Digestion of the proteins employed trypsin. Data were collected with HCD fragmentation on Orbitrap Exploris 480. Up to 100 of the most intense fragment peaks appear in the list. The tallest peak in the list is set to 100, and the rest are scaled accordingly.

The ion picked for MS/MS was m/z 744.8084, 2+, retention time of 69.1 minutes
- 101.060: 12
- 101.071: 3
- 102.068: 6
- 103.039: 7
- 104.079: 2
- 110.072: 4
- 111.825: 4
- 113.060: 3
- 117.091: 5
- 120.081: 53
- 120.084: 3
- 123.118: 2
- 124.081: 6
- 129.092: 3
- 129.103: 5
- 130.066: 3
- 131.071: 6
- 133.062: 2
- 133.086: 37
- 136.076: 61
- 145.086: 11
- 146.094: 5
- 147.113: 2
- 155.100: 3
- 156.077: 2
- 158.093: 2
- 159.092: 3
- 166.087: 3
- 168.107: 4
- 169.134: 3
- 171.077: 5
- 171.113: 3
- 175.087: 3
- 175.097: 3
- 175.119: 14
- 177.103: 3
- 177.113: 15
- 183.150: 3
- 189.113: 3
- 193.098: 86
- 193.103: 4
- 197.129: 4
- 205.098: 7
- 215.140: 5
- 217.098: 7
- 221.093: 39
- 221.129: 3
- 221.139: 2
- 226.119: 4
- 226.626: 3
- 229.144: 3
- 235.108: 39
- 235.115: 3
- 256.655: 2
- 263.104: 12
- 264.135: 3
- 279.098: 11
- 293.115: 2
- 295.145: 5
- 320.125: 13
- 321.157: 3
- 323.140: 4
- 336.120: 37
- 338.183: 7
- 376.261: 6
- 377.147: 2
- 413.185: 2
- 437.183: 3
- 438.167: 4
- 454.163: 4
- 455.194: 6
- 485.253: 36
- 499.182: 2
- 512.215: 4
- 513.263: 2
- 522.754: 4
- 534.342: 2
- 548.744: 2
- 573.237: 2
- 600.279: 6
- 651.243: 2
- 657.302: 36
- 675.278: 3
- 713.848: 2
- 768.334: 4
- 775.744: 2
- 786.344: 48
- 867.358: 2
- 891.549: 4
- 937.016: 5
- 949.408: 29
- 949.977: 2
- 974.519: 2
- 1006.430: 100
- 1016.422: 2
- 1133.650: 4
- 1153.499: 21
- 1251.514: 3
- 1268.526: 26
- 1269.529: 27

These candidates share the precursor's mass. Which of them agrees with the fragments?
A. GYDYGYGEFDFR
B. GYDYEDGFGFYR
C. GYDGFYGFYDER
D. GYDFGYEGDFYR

D; GYDFGYEGDFYR. Compare the matched b and y ions: 6 for A, 8 for B, 8 for C and 12 for D.

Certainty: 99%
Annotation: Imm-F (120.081), Imm-Y (136.076), y1-NH3 (158.093), y1 (175.119), FG-CO internal (177.103), a2 (193.098), FG internal (205.098), b2 (221.093), DF-CO internal (235.108), DF internal (263.104), YD internal (279.098), YE internal (293.115), DFG internal (320.125), y2-NH3 (321.157), b3 (336.120), y2 (338.183), y3 (485.253), y4 (600.279), y5 (657.302), y6-H2O (768.334), y6 (786.344), y7 (949.408), y8 (1006.430), y9 (1153.499), y10 (1268.526), y10 isotope (1269.529)